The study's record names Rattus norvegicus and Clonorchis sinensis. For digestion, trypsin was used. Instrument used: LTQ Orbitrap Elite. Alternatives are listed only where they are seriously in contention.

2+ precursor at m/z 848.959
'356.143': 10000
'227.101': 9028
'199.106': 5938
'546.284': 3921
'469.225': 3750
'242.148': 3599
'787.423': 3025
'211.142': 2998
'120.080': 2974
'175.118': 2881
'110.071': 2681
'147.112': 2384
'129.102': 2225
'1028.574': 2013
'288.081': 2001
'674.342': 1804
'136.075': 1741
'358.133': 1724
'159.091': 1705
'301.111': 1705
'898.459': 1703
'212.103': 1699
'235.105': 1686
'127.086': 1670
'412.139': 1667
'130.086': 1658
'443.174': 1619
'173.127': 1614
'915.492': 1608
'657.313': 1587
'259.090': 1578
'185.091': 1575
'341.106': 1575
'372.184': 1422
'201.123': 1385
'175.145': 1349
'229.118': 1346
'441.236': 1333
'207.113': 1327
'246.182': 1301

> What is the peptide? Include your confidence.
LSPEELLQLQGGDAVK 0.99

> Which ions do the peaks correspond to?
y1-H2O 129.102
y1-NH3 130.086
y1 147.112
a2 173.127
b2 201.123
y2 246.182
int(GGDA) 301.111
int(PEE) 356.143
int(QGGD) 358.133
int(SPEE) 443.174
int(PEEL) 469.225
y6 546.284
y7-NH3 657.313
y7 674.342
y8 787.423
y9-NH3 898.459
y9 915.492
y10 1028.574

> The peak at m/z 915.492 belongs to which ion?
What appears at m/z 915.492 is y9, namely the last 9 residues (QLQGGDAVK), charge 1+.

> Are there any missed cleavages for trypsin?
Missed cleavages: none.